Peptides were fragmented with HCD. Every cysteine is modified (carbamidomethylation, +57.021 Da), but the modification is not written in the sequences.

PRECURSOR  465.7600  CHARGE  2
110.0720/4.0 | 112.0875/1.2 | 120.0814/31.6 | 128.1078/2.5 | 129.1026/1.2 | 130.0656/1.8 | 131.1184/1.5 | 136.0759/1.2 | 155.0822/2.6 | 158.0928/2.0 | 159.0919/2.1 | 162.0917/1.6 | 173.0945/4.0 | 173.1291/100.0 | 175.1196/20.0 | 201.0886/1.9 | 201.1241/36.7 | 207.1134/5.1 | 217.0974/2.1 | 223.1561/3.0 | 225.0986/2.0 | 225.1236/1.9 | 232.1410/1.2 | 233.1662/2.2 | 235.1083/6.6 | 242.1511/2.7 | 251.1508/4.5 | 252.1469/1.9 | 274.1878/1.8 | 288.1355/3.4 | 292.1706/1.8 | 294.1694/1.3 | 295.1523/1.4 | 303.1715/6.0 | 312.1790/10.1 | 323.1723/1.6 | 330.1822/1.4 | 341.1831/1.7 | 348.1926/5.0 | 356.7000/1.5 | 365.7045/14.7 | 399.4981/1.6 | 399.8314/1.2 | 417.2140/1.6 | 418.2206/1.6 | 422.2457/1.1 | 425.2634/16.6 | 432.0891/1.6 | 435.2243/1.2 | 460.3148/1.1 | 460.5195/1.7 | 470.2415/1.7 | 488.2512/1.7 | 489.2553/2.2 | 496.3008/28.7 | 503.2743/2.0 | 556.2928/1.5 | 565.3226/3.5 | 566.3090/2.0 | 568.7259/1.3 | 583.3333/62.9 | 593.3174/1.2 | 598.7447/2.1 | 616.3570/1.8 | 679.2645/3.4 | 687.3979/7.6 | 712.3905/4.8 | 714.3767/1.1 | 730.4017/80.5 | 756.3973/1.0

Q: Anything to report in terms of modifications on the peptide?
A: None to report.

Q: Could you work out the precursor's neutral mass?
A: By the relation M = (m/z − 1.00728) × 2, M is 929.505 Da.

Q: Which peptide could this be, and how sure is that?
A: SLFSALHR (0.90)

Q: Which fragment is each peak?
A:
110.07	imm H
112.09	imm R-NH3
120.08	imm F
158.09	y1-NH3
173.13	a2
175.12	y1
201.12	b2
207.11	int FS-CO
217.10	int FS-H2O
223.16	int LH-CO
235.11	int FS
251.15	int LH
292.17	y5²⁺
294.17	y2-H2O
295.15	y2-NH3
312.18	y2
330.18	b3-H2O
348.19	b3
356.70	y6-H2O²⁺
365.70	y6²⁺
417.21	b4-H2O
422.25	y7²⁺
425.26	y3
435.22	b4
488.25	b5-H2O
496.30	y4
565.32	y5-H2O
566.31	y5-NH3
583.33	y5
712.39	y6-H2O
730.40	y6

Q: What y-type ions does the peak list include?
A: y1, y2, y3, y4, y5, y6 and y7.

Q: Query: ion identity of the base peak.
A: The signal at m/z 173.1291 is annotated a2: the first 2 residues (SL), charge 1+, minus CO.

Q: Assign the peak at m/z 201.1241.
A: At m/z 201.1241: b2, corresponding to the first 2 residues (SL), charge 1+.